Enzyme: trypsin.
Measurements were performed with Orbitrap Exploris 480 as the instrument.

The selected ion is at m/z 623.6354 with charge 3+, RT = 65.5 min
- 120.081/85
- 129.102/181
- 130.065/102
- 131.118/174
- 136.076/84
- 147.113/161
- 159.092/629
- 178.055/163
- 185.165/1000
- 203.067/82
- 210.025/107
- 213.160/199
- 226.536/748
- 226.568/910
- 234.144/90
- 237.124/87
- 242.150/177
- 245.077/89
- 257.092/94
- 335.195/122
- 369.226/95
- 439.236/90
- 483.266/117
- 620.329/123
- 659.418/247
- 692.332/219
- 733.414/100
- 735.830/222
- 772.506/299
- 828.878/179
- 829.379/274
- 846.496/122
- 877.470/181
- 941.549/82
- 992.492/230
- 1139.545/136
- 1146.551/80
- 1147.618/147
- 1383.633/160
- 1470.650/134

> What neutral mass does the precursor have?
1867.884 Da, the result of (m/z minus 1.00728) times 3.

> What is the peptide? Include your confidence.
LVWSDEFDGKELDTSK
How sure: 99%
Alternatives: n/a

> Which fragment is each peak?
120.081 (Imm-F); 129.102 (y1-H2O); 147.113 (y1); 159.092 (y3-H2O 2+); 185.165 (a2); 203.067 (int SD); 213.160 (b2); 234.144 (y2); 245.077 (int DE); 335.195 (y3); 439.236 (y8 2+); 735.830 (y13 2+); 828.878 (y14 2+); 829.379 (y14 2+ M+1); 877.470 (y8); 992.492 (y9); 1139.545 (y10); 1383.633 (y12); 1470.650 (y13)